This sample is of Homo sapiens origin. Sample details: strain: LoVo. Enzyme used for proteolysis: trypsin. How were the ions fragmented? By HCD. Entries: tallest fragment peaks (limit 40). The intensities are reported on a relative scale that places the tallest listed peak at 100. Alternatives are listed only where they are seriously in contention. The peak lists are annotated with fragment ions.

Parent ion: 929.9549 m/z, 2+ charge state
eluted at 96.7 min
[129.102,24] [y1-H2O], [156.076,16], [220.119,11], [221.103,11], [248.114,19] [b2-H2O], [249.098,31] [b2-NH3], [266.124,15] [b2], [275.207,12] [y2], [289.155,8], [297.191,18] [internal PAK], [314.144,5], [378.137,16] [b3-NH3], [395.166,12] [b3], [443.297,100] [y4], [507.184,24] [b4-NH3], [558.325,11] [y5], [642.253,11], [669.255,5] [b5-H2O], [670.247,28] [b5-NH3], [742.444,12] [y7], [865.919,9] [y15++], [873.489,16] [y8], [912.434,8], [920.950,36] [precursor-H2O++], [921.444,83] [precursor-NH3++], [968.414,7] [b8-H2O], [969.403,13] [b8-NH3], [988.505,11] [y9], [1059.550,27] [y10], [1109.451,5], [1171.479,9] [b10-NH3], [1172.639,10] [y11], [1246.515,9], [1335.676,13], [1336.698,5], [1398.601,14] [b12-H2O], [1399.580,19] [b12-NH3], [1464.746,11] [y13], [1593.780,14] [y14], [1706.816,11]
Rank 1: QHEEYIADMALDPAKK - 0.99
PTMs: none | Theoretical neutral mass: 1857.8931 Da | Share of listed intensity explained: 84% | Protein match: WD repeat-containing protein 55 (WDR55, Q9H6Y2)